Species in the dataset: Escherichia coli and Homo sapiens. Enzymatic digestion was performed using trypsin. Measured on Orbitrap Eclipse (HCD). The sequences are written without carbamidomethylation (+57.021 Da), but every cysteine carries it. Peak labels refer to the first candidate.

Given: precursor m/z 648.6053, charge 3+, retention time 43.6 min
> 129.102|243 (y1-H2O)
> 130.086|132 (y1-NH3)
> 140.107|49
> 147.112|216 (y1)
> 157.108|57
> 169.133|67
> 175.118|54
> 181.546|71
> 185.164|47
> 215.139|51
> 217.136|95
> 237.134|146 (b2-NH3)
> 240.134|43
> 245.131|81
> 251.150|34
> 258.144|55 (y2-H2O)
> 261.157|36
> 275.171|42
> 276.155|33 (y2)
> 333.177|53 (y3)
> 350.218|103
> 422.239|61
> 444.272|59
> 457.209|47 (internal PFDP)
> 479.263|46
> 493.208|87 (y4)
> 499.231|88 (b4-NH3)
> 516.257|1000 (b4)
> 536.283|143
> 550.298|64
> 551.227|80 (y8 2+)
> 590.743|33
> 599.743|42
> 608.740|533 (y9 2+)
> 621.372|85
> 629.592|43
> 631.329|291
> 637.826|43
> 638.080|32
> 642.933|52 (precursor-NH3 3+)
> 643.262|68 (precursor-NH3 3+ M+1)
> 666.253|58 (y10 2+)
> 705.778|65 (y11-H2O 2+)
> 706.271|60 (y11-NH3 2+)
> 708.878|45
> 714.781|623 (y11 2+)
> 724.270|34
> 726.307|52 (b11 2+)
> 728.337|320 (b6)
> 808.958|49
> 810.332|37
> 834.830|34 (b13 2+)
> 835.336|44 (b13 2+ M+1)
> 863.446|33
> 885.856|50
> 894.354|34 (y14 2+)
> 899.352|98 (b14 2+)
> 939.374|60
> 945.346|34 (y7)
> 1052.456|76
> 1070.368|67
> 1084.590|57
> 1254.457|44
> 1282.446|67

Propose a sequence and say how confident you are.
  RPFDPN(deam)DRCYECGEK (prob. 0.99)

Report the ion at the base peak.
That peak, m/z 516.257, is b4: the first 4 residues (RPFD), charge 1+.

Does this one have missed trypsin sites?
The peptide has 1, after R8.

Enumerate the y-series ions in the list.
y1, y2, y3, y4, y7, y8, y9, y10, y11 and y14.